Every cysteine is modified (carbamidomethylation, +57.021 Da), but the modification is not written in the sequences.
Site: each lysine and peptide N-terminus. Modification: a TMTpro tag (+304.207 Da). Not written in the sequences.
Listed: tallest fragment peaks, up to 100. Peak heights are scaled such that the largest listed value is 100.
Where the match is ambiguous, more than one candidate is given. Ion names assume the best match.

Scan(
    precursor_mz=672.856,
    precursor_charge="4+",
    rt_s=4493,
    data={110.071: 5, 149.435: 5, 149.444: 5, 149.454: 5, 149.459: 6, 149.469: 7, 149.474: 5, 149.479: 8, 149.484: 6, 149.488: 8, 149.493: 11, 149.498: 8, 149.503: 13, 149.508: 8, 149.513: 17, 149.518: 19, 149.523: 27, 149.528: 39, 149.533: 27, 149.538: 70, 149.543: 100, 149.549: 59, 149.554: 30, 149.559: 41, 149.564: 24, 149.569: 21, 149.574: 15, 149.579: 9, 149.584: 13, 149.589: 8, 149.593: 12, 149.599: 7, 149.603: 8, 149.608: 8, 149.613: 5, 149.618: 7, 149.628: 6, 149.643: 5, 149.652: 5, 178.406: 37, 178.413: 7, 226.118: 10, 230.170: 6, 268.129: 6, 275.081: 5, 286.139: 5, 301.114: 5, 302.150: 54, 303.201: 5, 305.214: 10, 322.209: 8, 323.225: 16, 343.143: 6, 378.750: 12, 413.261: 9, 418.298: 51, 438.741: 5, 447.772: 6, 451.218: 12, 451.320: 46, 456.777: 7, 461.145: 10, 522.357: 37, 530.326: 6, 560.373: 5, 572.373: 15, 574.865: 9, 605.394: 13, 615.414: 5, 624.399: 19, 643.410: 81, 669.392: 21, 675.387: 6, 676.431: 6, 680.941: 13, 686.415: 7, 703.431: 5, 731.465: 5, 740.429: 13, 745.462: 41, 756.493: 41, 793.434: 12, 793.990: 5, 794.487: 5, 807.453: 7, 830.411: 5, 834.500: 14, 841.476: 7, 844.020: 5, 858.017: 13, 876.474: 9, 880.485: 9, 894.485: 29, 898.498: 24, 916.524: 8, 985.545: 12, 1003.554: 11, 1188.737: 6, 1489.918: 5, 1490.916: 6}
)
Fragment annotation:
y1 +K: 451.320
y2 +A: 522.357
y3 +M(ox): 669.392
y4 +A: 740.429
y5 +T: 841.476
y6 +G: 898.498
b1 +L: 418.298
b3 +PG: 572.373
b4 +A: 643.410
b5 +I: 756.493
b6 +C: 916.524
b7 +S: 1003.554
y3-CH4SO: 605.394
y4-CH4SO: 676.431
y6-CH4SO: 834.500
y6-H2O: 880.485
b7-H2O: 985.545
a4: 615.414
internal PGA: 226.118
internal CGG: 275.081
internal DIG: 286.139
internal GGAD: 301.114
tag ion: 305.214
Candidate sequences: {"LPGAICSLTCGGADIGTAM(ox)AK": "99%"}
Calculated monoisotopic mass: 2687.3942 Da | Explained intensity: 29% | Bonds covered: 12 of 20 | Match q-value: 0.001 | Protein match: Alpha-aminoadipic semialdehyde dehydrogenase (ALDH7A1, P49419) | Protein positions: 243-263 | Protein's organism: Homo sapiens | Precursor neutral mass: 2687.395 Da | Residues the ladder does not order: P2-G3, L8-I15

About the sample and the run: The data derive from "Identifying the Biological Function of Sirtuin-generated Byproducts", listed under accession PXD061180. This one is from Homo sapiens. Sample conditions: strain: HCT116; material: cell lysate; extract: soluble fraction after 48-58 °C heat gradient; multiplexed treatments: water control, O-acetyl-ADP-ribose, ADP-ribose, nicotinamide, NAD, AMP (1 mM each). The peptides come from proteins digested with trypsin. Acquisition: HCD on Orbitrap Fusion Lumos.